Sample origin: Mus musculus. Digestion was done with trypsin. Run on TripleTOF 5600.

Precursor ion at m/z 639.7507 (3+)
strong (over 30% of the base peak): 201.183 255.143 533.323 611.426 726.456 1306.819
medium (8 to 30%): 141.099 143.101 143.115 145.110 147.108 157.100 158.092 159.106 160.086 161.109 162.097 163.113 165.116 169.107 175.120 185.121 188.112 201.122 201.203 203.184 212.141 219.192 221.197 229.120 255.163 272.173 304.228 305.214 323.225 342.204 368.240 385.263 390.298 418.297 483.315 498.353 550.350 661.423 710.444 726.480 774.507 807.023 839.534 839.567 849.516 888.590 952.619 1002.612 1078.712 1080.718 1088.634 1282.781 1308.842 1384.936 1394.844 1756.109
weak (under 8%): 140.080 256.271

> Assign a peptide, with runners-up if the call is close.
[iTRAQ8plex]-LDK[iTRAQ8plex]IIDLIIPR 99%

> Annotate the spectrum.
158.092 y(1)-NH3, 175.120 y(1), 201.122 internal ID-CO, 229.120 internal ID, 255.143 y(2)-NH3, 272.173 y(2), 305.214 intact tag, 342.204 internal IID, 390.298 a(1), 418.297 b(1), 483.315 b(3) 2+, 533.323 b(2), 611.426 y(5), 661.423 internal DK[iTRAQ8plex]I, 726.456 y(6), 774.507 internal DK[iTRAQ8plex]II, 839.534 y(7), 952.619 y(8), 1078.712 b(4), 1306.819 b(6), 1384.936 y(9)

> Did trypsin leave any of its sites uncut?
The enzyme failed to cut after K3, giving a count of 1.

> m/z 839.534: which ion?
m/z 839.534 represents y(7), namely the last 7 residues (IDLIIPR), charge 1+.

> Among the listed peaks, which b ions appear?
b1, b2, b3, b4 and b6.